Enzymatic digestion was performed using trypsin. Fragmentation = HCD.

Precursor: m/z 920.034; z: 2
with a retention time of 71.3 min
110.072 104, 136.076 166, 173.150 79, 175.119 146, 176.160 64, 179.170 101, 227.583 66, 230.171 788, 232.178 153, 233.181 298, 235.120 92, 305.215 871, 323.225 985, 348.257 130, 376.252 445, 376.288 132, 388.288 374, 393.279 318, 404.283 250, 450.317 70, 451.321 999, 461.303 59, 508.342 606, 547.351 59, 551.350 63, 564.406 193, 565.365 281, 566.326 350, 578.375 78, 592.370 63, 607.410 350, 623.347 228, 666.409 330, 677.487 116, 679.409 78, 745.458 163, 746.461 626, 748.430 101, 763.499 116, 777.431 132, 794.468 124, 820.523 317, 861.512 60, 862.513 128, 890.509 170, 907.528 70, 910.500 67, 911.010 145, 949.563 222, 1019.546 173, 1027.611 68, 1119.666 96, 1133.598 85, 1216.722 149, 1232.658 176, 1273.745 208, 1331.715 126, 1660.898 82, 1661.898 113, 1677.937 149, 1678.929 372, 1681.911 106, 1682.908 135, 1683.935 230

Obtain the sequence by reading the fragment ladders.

Precursor: m/z 920.034; charge: 2+; neutral mass: 1838.053 Da.

y ions: C-terminus first, starting mass water plus a proton (19.018):
y1 451.321: +432.303 = K(+304.21)
y2 508.342: +57.021 = G
y3 607.410: +99.068 = V
y ion 763.499: +156.089 = possibly R, or G + V
y ion 820.523: +57.024 = G
y ion 949.563: +129.040 = E
y ion 1119.666: +170.103 = possibly A + V, or G + L/I
y ion 1216.722: +97.056 = P
y ion 1273.745: +57.023 = G
The last y ion falls 565.32 short of MH+, which corresponds to possibly F + N, after taking off the terminal +304.21

With a proton (1.007) as the starting point, the b ladder from the N-terminus reads:
b1 376.252: +375.245 = A with the terminal +304.21
b2 566.326: +190.074 = W(+3.99)
b3 623.347: +57.021 = G
b ion 890.509: +267.162 = an open gap
b ion 1019.546: +129.037 = E
b ion 1133.598: +114.052 = perhaps N, or G + G
b ion 1232.658: +99.060 = V
b ion 1331.715: +99.057 = V
Mass difference, last b ion to MH+ minus H2O: 489.34 = possibly G + K(+304.21)

From b 1133.598, y 763.499 and the neutral mass: 57.03 = G

These steps get as far as [TMTpro]-AW[Trp->Kynurenin]GP<gap 170.103>EGGVVGK[TMTpro], leaving the gaps open.

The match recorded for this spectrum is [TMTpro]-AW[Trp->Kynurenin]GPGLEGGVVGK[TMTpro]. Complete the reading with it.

170.103: GL, 170.106 by calculation
Peptide mass: 1838.055 Da (calculated).

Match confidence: strong
Matched peaks: 305.215 = tag ion, 348.257 = a1, 376.252 = b1, 451.321 = y1, 508.342 = y2, 566.326 = b2, 607.410 = y3, 623.347 = b3, 763.499 = y5, 820.523 = y6, 862.513 = a6, 890.509 = b6, 949.563 = y7, 1019.546 = b7, 1119.666 = y9, 1133.598 = b9, 1216.722 = y10, 1232.658 = b10, 1273.745 = y11, 1331.715 = b11